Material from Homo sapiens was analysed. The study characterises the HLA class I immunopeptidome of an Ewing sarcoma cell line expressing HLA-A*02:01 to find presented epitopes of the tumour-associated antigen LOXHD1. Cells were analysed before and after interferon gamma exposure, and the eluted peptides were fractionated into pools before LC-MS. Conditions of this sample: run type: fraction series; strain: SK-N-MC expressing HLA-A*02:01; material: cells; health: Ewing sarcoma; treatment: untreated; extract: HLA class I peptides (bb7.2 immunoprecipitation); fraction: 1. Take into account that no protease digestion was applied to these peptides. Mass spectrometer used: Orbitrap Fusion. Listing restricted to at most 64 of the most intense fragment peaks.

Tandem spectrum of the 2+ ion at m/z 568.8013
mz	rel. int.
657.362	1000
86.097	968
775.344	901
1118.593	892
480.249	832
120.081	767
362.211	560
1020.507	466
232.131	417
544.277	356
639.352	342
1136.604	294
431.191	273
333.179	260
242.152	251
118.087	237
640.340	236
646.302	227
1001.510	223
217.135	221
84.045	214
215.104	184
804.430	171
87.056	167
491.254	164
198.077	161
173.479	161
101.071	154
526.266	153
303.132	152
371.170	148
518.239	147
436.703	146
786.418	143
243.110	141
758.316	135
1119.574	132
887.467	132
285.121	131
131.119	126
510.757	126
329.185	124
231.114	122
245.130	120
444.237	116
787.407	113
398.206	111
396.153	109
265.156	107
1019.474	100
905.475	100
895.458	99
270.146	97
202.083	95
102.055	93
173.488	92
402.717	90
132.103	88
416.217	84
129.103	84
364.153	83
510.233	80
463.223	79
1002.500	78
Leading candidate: IQSNTIFTNV 0.98
Molecular formula: C50H81N13O17
Backbone bonds with an ion: 7 of 9
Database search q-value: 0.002
Organism: Homo sapiens
Ion assignments: 84.045 immonium Q-NH3, 86.097 immonium L/I, 87.056 immonium N, 101.071 immonium Q, 118.087 y(1)+, 120.081 immonium F, 202.083 internal SN, 215.104 y(2)-NH3+, 232.131 y(2)+, 242.152 b(2)+, 285.121 internal SNT-H2O, 303.132 internal SNT, 329.185 b(3)+, 333.179 y(3)+, 416.217 internal SNTI, 431.191 internal QSNT, 463.223 y(4)-NH3+, 480.249 y(4)+, 526.266 b(5)-H2O+, 544.277 b(5)+, 639.352 b(6)-H2O+, 640.340 b(6)-NH3+, 657.362 b(6)+, 786.418 b(7)-H2O+, 787.407 b(7)-NH3+, 804.430 b(7)+, 887.467 b(8)-H2O+, 895.458 y(8)+, 905.475 b(8)+, 1001.510 b(9)-H2O+, 1002.500 b(9)-NH3+, 1136.604 precursor+
Likely co-fragmented peptide: NQQFQEPFV, 2+, precursor 568.77. Ions: 243.110 b(2)+, 265.156 y(2)+, 362.211 y(3)+, 371.170 b(3)+, 491.254 y(4)+, 518.239 b(4)+, 646.302 b(5)+, 775.344 b(6)+